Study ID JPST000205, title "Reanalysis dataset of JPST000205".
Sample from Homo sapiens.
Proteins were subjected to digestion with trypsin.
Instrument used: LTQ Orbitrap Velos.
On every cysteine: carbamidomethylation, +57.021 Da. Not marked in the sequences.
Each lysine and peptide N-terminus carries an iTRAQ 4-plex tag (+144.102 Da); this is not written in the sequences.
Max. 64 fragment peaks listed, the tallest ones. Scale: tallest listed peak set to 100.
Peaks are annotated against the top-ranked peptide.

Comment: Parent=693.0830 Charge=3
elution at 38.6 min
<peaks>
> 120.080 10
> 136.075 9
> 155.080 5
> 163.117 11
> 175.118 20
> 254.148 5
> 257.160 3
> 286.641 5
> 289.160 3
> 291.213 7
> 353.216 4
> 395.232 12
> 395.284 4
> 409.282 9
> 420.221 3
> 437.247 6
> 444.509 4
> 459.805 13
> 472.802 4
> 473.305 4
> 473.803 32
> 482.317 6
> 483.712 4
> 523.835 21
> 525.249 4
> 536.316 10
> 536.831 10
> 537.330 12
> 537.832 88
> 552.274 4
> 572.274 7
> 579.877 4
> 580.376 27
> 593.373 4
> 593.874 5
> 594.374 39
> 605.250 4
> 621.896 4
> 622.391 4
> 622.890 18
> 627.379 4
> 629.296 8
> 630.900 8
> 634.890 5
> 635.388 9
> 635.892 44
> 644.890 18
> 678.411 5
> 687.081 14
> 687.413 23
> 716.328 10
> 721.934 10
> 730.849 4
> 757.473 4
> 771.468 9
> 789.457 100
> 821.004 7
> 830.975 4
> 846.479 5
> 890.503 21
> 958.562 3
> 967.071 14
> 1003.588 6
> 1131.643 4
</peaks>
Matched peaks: y1 175.118, y3 437.247, y4 536.316, y5 635.388, y7 789.457, y7²⁺ 395.232, y8 890.503, y9 1003.588, y10 1131.643, y13²⁺ 830.975, b3²⁺ 409.282, b4²⁺ 473.803, b5²⁺ 537.832, b6²⁺ 594.374, b9²⁺ 721.934, b10²⁺ 771.468, b11²⁺ 821.004, y2-NH3 257.160, y3-NH3 420.221, b7-H2O²⁺ 635.892, parent-H2O³⁺ 687.081, parent-NH3³⁺ 687.413, internal-PG 155.080, internal-PGV 254.148, internal-PGVV 353.216, immonium Y 136.075
Proposed peptide: KKQEQLTPGVVYVR
Estimated confidence: high, 99%
Modified residues: only the fixed ones
Elemental formula: C86[13C]9H161N24[15N]3O24
Neutral mass: 2076.227 Da